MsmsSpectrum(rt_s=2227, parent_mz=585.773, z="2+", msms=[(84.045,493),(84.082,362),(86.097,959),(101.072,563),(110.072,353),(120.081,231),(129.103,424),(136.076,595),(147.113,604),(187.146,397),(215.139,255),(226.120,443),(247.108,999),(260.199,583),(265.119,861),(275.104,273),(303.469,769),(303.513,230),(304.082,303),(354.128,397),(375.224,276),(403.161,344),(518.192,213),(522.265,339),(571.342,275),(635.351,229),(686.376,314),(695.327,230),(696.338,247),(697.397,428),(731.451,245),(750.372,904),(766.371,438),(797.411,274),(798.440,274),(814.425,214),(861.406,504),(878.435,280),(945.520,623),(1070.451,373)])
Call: EYQDLM(ox)DIK
Match confidence: 0.99
Modifications: oxidation on M6; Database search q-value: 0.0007; Protein's organism: Drosophila melanogaster; Observed mass: 1169.531 Da; Order not shown by the fragments: E1-Y2
Fragment ions:
- 84.045: imm(E-H2O)
- 84.082: imm(K-NH3)
- 86.097: imm(L/I)
- 101.072: imm(Q)
- 129.103: y1-H2O
- 136.076: imm(Y)
- 147.113: y1
- 260.199: y2
- 265.119: a2
- 275.104: b2-H2O
- 375.224: y3
- 403.161: b3-H2O
- 518.192: b4-H2O
- 522.265: y4
- 635.351: y5
- 686.376: y6-CH4SO
- 750.372: y6
- 861.406: y7-NH3
- 878.435: y7

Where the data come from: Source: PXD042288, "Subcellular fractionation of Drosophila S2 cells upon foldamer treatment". This one is from Drosophila melanogaster. Sample details: material: cultured cells; medium: Schneider's Drosophila medium; time: 48 h. Protease: trypsin. Measured on Q Exactive HF (HCD).